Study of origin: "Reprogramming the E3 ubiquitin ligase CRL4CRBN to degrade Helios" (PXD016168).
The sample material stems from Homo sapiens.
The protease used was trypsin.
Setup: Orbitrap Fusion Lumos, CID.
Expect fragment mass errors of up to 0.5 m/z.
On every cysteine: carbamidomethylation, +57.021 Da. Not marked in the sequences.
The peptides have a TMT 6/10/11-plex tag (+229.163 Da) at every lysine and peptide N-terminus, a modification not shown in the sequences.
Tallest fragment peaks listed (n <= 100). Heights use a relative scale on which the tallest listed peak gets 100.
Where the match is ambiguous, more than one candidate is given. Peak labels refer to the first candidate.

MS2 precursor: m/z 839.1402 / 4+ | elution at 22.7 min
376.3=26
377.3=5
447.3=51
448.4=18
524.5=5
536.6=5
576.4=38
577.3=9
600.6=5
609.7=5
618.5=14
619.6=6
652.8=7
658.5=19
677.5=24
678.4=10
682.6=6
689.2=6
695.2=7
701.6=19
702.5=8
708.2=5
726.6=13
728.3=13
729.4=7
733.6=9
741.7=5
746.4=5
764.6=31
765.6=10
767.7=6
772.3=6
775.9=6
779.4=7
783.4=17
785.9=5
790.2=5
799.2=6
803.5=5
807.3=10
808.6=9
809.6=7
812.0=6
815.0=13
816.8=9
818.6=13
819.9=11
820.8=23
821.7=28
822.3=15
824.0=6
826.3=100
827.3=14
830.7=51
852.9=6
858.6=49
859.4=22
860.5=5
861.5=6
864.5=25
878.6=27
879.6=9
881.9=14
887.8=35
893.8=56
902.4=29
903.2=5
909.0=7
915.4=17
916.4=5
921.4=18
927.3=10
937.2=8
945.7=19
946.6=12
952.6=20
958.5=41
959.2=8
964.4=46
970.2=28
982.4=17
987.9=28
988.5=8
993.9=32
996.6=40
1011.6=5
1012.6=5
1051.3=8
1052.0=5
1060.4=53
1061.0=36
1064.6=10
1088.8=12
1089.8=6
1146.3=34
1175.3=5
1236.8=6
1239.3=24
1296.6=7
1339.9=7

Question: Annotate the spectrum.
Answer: 376.3 = y1 | 377.3 = y1 isotope | 447.3 = y2 | 448.4 = y2 isotope | 576.4 = y3 | 577.3 = y3 isotope | 618.5 = y10++ | 677.5 = y4 | 678.4 = y4 isotope | 701.6 = b12++ | 726.6 = y19+++ | 746.4 = y5-H2O | 764.6 = y5 | 765.6 = y5 isotope | 819.9 = y14++ | 822.3 = y22+++ | 858.6 = b15++ | 861.5 = y6-NH3 | 878.6 = y6 | 879.6 = y6 isotope | 945.7 = b17++ | 1051.3 = b19-H2O++ | 1060.4 = b19++ | 1064.6 = y8 | 1088.8 = b20++

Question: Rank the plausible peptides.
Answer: SPCAGSTSLSHSPGCSSTQGNGENSTEAK (high)

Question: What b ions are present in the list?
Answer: b12, b15, b17, b19 and b20.